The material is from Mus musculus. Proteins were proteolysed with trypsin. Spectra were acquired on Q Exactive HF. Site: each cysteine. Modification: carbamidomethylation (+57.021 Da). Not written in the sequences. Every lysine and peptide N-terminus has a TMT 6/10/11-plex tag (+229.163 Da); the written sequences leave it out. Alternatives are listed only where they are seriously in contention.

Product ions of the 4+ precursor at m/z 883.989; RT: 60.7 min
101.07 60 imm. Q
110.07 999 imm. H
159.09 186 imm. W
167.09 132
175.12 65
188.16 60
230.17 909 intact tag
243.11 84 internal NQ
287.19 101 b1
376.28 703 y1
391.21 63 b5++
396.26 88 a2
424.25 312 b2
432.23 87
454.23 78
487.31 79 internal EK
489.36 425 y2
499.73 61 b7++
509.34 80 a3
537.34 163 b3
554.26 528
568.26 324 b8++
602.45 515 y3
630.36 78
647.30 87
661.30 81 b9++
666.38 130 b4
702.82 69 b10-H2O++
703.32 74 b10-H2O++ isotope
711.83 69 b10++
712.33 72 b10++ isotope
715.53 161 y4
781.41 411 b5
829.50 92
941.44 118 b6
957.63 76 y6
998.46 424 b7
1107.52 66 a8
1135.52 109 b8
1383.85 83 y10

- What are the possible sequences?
  GHIEDCGHWTQIEKPTEVNQILIK, 0.99

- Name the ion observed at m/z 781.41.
  Peak m/z 781.41 -> b5: the first 5 residues (GHIED), charge 1+.

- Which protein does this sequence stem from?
  Bifunctional epoxide hydrolase 2 (Ephx2, P34914), residues 516 to 539.

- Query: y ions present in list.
  y1, y2, y3, y4, y6 and y10.

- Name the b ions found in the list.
  b1, b2, b3, b4, b5, b6, b7, b8, b9 and b10.